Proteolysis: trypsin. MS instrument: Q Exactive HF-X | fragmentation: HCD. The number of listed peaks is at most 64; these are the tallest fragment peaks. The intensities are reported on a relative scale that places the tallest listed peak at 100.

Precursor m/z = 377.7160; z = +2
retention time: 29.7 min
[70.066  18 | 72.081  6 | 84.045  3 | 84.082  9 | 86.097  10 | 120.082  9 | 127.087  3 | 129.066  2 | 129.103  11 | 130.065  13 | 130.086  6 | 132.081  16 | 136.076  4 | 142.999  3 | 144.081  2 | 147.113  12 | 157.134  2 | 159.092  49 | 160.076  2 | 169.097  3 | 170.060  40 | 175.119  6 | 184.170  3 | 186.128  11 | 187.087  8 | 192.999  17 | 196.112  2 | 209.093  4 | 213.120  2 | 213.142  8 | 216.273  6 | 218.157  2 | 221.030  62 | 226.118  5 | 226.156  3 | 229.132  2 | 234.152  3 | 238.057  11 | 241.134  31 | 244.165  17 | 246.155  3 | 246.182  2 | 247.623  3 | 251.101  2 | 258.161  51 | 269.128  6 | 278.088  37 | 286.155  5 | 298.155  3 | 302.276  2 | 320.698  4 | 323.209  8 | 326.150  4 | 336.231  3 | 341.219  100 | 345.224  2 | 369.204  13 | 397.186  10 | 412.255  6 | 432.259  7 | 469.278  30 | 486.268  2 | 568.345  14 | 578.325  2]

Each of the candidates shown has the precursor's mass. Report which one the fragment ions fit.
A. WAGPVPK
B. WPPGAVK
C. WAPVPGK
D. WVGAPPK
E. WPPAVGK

D, sequence WVGAPPK.

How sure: firm
Identified fragments: 70.066 imm P, 72.081 imm V, 84.082 imm K-NH3, 129.066 internal GA, 129.103 y1-H2O, 130.086 y1-NH3, 147.113 y1, 159.092 imm W, 169.097 internal AP, 226.118 internal GAP, 226.156 y2-H2O, 244.165 y2, 258.161 a2, 286.155 b2, 323.209 y3-H2O, 341.219 y3, 369.204 precursor-NH3++, 412.255 y4, 469.278 y5, 568.345 y6